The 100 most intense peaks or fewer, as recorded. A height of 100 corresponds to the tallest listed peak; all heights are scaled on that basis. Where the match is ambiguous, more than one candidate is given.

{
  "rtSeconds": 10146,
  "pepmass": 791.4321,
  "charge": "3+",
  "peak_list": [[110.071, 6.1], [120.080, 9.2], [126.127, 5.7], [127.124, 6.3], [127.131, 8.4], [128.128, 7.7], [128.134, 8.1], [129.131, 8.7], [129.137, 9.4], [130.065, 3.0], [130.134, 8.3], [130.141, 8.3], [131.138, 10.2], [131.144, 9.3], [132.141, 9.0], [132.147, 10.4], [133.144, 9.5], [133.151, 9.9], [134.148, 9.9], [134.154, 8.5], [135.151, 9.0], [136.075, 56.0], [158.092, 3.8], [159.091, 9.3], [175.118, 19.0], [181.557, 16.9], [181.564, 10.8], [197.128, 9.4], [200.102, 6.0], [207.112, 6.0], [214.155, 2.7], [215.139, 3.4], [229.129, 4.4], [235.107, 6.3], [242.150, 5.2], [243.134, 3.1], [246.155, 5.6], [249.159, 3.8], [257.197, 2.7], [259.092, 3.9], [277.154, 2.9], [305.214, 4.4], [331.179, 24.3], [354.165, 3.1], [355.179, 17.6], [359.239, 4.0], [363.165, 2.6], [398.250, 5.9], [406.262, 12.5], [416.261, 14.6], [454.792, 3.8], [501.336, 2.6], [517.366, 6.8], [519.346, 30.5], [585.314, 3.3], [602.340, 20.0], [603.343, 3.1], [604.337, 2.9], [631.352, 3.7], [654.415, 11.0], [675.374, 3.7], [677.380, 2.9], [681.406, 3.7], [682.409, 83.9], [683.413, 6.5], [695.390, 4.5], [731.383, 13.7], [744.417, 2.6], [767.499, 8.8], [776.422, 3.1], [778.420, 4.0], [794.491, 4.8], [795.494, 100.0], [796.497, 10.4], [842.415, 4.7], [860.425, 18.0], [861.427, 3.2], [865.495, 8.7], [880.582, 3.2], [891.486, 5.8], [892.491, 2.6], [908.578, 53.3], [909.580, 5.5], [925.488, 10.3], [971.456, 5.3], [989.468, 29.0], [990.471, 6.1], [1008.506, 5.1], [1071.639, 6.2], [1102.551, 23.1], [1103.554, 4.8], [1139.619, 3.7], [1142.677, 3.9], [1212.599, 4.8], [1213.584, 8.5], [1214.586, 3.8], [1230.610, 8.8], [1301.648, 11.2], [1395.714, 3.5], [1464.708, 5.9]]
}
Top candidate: [+304.2071]-TLYLLYAQLEEEWGLAR (99%)
Chemical formula: C105[13C]7H171N23[15N]2O31
Calculated monoisotopic mass: 2371.2748 Da
Intensity explained: 82%
Order not shown by the fragments: none
Fragment matches:
m/z 126.127: tag reporter
m/z 127.124: tag reporter
m/z 127.131: tag reporter
m/z 128.128: tag reporter
m/z 128.134: tag reporter
m/z 129.131: tag reporter
m/z 129.137: tag reporter
m/z 130.134: tag reporter
m/z 130.141: tag reporter
m/z 131.138: tag reporter
m/z 131.144: tag reporter
m/z 132.141: tag reporter
m/z 132.147: tag reporter
m/z 133.144: tag reporter
m/z 133.151: tag reporter
m/z 134.148: tag reporter
m/z 134.154: tag reporter
m/z 135.151: tag reporter
m/z 136.075: immonium Y
m/z 158.092: y1-NH3
m/z 159.091: immonium W
m/z 175.118: y1
m/z 200.102: int(AQ)
m/z 207.112: int(YA-CO)
m/z 214.155: int(QL-CO)
m/z 215.139: int(LE-CO)
m/z 229.129: y2-NH3
m/z 235.107: int(YA)
m/z 242.150: int(QL)
m/z 243.134: int(LE)
m/z 246.155: y2
m/z 249.159: int(LY-CO)
m/z 259.092: int(EE)
m/z 277.154: int(LY)
m/z 305.214: intact tag
m/z 359.239: y3
m/z 363.165: int(YAQ)
m/z 398.250: y4-H2O
m/z 406.262: b1
m/z 416.261: y4
m/z 501.336: b2-H2O
m/z 519.346: b2
m/z 585.314: y5-NH3
m/z 602.340: y5
m/z 603.343: y5 M+1
m/z 654.415: a3
m/z 682.409: b3
m/z 683.413: b3 M+1
m/z 731.383: y6
m/z 767.499: a4
m/z 795.494: b4
m/z 796.497: b4 M+1
m/z 842.415: y7-H2O
m/z 860.425: y7
m/z 861.427: y7 M+1
m/z 880.582: a5
m/z 908.578: b5
m/z 909.580: b5 M+1
m/z 971.456: y8-H2O
m/z 989.468: y8
m/z 990.471: y8 M+1
m/z 1071.639: b6
m/z 1102.551: y9
m/z 1103.554: y9 M+1
m/z 1142.677: b7
m/z 1212.599: y10-H2O
m/z 1213.584: y10-NH3
m/z 1214.586: y10-NH3 M+1
m/z 1230.610: y10
m/z 1301.648: y11
m/z 1464.708: y12

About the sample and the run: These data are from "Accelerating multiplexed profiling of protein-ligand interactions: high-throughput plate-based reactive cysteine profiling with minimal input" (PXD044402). Organism(s): Homo sapiens. Sample details: strain: HEK293T; material: cell lysate; extract: DBIA-labelled cysteine peptides, streptavidin enrichment. The proteins had been digested by trypsin. The measurements used Orbitrap Eclipse as the mass spectrometer and HCD for fragmentation.